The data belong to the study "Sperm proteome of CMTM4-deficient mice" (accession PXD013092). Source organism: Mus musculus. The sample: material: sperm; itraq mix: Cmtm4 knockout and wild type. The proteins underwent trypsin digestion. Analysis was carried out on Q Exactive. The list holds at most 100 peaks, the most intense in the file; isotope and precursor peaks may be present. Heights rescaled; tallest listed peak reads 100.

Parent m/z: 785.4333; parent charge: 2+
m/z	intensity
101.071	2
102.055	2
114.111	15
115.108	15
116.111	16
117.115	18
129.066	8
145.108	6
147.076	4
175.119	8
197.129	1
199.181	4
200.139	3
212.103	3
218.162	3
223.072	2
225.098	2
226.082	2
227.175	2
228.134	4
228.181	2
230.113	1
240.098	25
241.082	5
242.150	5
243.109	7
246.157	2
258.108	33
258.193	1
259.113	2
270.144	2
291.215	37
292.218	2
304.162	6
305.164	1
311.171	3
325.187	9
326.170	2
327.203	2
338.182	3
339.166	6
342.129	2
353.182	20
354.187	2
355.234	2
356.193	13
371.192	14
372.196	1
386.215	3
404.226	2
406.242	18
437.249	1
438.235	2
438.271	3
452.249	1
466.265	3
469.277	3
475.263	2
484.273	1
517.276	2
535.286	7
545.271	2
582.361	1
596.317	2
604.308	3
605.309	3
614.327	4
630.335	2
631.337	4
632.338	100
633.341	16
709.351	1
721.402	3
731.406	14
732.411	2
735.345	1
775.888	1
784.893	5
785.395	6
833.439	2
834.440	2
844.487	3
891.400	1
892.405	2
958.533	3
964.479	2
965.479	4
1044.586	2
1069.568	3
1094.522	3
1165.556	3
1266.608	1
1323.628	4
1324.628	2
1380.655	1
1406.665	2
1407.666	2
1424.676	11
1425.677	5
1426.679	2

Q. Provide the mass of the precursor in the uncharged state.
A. Using (m/z − 1.00728) × 2, the mass is 1568.852 Da.

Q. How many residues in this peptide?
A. 12 residues.

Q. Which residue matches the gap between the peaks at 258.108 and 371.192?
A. Subtraction gives 113.084, which matches the residue mass of leucine or isoleucine (L/I) (113.084).

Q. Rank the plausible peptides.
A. {"EQLIQNLVPEDK[iTRAQ4plex]": "almost certain"}

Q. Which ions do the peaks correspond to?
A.
ion	m/z
y4	632.34
y1	291.22
b2	258.11
b2-H2O	240.10
b3-H2O	353.18
tag reporter	117.12
y2	406.24
tag reporter	116.11
y4 M+1	633.34
tag reporter	114.11
tag reporter	115.11
y5	731.41
b3	371.19
internal-IQN	356.19
internal-QN	243.11
y3	535.29
tag ion	145.11
internal-QL	242.15
b2-NH3	241.08
internal-LI-CO	199.18
y4-H2O	614.33
internal-NL	228.13
internal-LIQN	469.28
b4-H2O	466.27
y7	958.53
y6	844.49
y8-NH3	1069.57
internal-NL-CO	200.14
y3-H2O	517.28
internal-NLV	327.20
internal-LI	227.18
y5 M+1	732.41
y1 M+1	292.22
a1	102.06
internal-QLI	355.23
internal-PED	342.13
b2 M+1	259.11
Q immonium	101.07
b3-H2O M+1	354.19
internal-VPE	326.17
b3 M+1	372.20
b6-NH3	709.35
internal-VP	197.13
a2	230.11
b4	484.27

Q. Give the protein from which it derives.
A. L-lactate dehydrogenase C chain (Ldhc, P00342), residues 6 to 17.

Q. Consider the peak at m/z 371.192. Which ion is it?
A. m/z 371.192: b3, the first 3 residues (EQL), charge 1+.